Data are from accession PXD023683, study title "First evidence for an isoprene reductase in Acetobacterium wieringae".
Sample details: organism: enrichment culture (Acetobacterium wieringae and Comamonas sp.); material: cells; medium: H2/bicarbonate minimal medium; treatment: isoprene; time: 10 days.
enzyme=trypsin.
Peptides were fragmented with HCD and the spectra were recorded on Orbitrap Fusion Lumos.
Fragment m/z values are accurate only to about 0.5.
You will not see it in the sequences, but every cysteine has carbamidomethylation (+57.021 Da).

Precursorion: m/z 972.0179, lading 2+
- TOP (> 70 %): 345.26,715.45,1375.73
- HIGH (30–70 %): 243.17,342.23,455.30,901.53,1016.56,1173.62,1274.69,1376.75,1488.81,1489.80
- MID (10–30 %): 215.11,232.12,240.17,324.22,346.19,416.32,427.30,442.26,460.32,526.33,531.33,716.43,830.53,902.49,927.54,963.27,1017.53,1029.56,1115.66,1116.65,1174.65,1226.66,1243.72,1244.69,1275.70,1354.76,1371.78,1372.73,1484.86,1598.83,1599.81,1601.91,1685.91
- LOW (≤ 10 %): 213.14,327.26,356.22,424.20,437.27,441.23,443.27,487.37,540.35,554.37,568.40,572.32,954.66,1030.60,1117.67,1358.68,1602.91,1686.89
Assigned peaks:
232.12	y2+
345.26	y3+
416.32	y4+
487.37	y5+
715.45	y7+
901.53	y9+
1029.56	y10+
1116.65	y11+
1173.62	y12+
1274.69	y13+
1375.73	y14+
1488.81	y15+
1601.91	y16+
243.17	b2+
342.23	b3+
455.30	b4+
568.40	b5+
1598.83	b16+
327.26	y3-H2O+
442.26	y9-H2O++
1358.68	y14-NH3+
324.22	b3-H2O+
437.27	b4-H2O+
427.30	a4+
540.35	a5+
215.11	a2+ or y2-NH3+
963.27	precursor-H2O++
716.43	y7+ isotope
902.49	y9+ isotope
1030.60	y10+ isotope
1117.67	y11+ isotope
1174.65	y12+ isotope
1275.70	y13+ isotope
1376.75	y14+ isotope
1489.80	y15+ isotope
1599.81	b16+ isotope
1602.91	y16+ isotope
Match: ELVIITTGSQGEPMAALGR
Reliability: very strong
Also possible: none in contention
Monoisotopic mass: 1942.0194 Da
Precursor error: +1.0 ppm
Explained intensity: 73%
Stretches of unproven order: E1-L2, G11-E12, P13-M14, G18-R19